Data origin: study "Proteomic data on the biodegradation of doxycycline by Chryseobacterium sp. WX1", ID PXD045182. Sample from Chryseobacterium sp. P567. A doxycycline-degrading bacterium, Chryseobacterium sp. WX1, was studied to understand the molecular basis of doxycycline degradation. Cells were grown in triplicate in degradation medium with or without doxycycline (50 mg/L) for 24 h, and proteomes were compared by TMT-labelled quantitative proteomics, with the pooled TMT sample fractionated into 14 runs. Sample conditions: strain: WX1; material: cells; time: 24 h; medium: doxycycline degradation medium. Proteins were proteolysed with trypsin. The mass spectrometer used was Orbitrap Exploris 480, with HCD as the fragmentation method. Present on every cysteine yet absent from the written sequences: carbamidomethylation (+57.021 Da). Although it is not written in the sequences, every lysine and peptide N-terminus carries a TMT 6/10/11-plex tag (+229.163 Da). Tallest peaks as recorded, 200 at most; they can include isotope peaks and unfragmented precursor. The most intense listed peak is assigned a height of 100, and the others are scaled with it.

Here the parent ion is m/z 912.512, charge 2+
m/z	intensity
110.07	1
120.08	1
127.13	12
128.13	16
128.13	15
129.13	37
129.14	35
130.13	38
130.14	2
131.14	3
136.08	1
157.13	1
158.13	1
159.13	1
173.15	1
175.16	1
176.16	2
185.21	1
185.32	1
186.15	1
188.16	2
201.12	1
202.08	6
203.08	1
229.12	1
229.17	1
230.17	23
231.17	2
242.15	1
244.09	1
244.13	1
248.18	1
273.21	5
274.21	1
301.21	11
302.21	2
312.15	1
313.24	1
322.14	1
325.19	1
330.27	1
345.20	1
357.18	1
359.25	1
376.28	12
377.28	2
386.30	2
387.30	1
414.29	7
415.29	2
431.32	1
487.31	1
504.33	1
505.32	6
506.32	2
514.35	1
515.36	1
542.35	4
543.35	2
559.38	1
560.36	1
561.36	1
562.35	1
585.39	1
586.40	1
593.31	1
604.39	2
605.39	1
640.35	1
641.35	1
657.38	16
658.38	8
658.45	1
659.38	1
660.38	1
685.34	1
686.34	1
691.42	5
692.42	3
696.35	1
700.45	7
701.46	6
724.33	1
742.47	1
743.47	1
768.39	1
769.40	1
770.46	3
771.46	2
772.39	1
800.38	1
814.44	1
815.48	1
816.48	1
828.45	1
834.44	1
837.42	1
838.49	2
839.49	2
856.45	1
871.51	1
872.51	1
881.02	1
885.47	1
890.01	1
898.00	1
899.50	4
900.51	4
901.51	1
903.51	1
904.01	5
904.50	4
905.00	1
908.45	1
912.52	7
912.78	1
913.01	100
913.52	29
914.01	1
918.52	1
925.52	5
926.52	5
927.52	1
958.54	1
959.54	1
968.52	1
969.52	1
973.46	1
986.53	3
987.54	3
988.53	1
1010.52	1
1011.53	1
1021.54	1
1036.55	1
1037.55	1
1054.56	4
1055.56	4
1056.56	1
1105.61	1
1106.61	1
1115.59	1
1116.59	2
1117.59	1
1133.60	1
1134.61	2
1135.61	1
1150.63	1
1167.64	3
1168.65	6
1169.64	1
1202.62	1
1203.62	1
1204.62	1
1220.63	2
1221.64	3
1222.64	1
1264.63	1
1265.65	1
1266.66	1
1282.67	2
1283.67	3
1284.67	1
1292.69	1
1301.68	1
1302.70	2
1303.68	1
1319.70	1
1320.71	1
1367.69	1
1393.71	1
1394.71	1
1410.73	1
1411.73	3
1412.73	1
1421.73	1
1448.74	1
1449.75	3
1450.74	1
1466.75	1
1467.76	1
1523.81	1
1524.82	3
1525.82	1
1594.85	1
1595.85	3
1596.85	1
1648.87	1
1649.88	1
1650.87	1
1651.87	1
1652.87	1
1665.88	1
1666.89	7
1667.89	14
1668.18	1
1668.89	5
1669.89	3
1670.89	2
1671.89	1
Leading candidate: ALQDIESFSVEK
Reliability: very high
PTMs: only the fixed ones | Formula: C76[13C]8H136N16[15N]2O26 | Calculated monoisotopic mass: 1823.0082 Da | Intensity explained: 56% | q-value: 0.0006 | Protein: Deoxyguanosinetriphosphate triphosphohydrolase (EU348_08215, A0A411DU02) | Location: 347-358 | Observed mass: 1823.009 Da | Stretches of unproven order: none
Assignments: 130.13 (reporter), 129.13 (reporter), 129.14 (reporter), 230.17 (cleaved tag), 657.38 (b4+), 128.13 (reporter), 128.13 (reporter), 127.13 (reporter), 376.28 (y1+), 301.21 (b1+), 658.38 (b4+ iso1), 414.29 (b2+), 505.32 (y2+), 691.42 (y4+), 925.52 (y6+), 926.52 (y6+ iso1), 273.21 (a1+), 1055.56 (y7+ iso1), 899.50 (b6+), 542.35 (b3+), 900.51 (b6+ iso1), 1054.56 (y7+), 770.46 (b5+), 1167.64 (y8+), 692.42 (y4+ iso1), 986.53 (b7+), 131.14 (reporter), 987.54 (b7+ iso1), 377.28 (y1+ iso1), 604.39 (y3+), 231.17 (cleaved tag iso1), 130.14 (reporter), 838.49 (y5+), 302.21 (b1+ iso1), 386.30 (a2+), 415.29 (b2+ iso1), 506.32 (y2+ iso1), 771.46 (b5+ iso1), 839.49 (y5+ iso1), 1282.67 (y9+), 543.35 (b3+ iso1), 1220.63 (b9+), 605.39 (y3+ iso1), 120.08 (F immonium), 1133.60 (b8+), 514.35 (a3+), 1393.71 (y10-NH3+), 1410.73 (y10+), 871.51 (a6+), 1394.71 (y10-NH3+ iso1), 1523.81 (y11+), 1115.59 (b8-H2O+), 1448.74 (b11+), 872.51 (a6+ iso1), 1105.61 (a8+), 1106.61 (a8+ iso1), 742.47 (a5+), 659.38 (b4+ iso2), 968.52 (b7-H2O+), 387.30 (a2+ iso1), 1265.65 (y9-NH3+), 1056.56 (y7+ iso2), 1301.68 (b10-H2O+), 487.31 (y2-H2O+), 1202.62 (b9-H2O+), 357.18 (int. LQD), 969.52 (b7-H2O+ iso1), 927.52 (y6+ iso2), 903.51 (p-H2O++), 274.21 (a1+ iso1), 988.53 (b7+ iso2), 1319.70 (b10+), 743.47 (a5+ iso1), 901.51 (b6+ iso2), 958.54 (a7+), 244.09 (int. QD), 640.35 (b4-NH3+), 515.36 (a3+ iso1), 201.12 (int. DI-CO), 1036.55 (y7-H2O+), 359.25 (y1-NH3+), 959.54 (a7+ iso1), 1266.66 (y9-NH3+ iso1), 1037.55 (y7-H2O+ iso1), 322.14 (int. SFS), 229.12 (int. DI), 242.15 (int. LQ), 641.35 (b4-NH3+ iso1)